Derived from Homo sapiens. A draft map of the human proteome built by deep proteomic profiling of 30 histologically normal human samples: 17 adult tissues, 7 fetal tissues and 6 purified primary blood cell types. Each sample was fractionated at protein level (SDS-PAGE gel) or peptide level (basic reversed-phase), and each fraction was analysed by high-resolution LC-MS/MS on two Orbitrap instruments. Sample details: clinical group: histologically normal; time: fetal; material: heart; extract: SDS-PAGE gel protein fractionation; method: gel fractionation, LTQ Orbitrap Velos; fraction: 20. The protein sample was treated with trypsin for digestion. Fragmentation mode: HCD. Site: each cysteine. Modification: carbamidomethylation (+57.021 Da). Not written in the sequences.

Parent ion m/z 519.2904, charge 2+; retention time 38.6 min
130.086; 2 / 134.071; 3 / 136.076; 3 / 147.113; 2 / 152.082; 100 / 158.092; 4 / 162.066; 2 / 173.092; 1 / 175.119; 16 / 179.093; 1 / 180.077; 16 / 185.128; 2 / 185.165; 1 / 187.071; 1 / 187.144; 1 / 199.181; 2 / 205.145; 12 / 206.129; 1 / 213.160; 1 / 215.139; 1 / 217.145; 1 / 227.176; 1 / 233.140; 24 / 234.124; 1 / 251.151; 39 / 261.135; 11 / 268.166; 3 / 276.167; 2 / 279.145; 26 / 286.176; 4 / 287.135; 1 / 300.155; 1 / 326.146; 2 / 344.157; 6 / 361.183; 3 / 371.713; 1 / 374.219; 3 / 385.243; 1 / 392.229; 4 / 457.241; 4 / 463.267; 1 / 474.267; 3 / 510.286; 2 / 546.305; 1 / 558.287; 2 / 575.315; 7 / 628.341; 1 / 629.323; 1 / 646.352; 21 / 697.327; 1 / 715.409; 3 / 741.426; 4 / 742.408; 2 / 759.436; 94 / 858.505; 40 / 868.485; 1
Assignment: (ac)-HVLATLGER
How sure: confident, 99%
Calculated mass: 1036.5665 Da
Precursor error: -0.3 ppm
Cleavages seen: 7 of 8
Protein match: Myosin light chain 3 (MYL3, P08590)
Position in protein: 155-163
Protein's organism: Homo sapiens
Precursor neutral mass: 1036.566 Da
Order taken from the database: G7-E8
Peak assignments: 175.119 [y1] | 361.183 [y3] | 474.267 [y4] | 575.315 [y5] | 646.352 [y6] | 759.436 [y7] | 858.505 [y8] | 180.077 [b1] | 279.145 [b2] | 392.229 [b3] | 463.267 [b4] | 158.092 [y1-NH3] | 287.135 [y2-NH3] | 344.157 [y3-NH3] | 457.241 [y4-NH3] | 558.287 [y5-NH3] | 628.341 [y6-H2O] | 629.323 [y6-NH3] | 741.426 [y7-H2O] | 742.408 [y7-NH3] | 261.135 [b2-H2O] | 374.219 [b3-H2O] | 546.305 [b5-H2O] | 152.082 [a1] | 251.151 [a2] | 510.286 [prec-H2O²⁺] | 173.092 [internal AT] | 185.128 [internal LA] | 185.165 [internal VL-CO] | 187.071 [internal GE] | 187.144 [internal TL-CO] | 213.160 [internal VL] | 215.139 [internal TL] | 268.166 [internal LAT-H2O] | 286.176 [internal LAT] | 300.155 [internal LGE] | 385.243 [internal VLAT]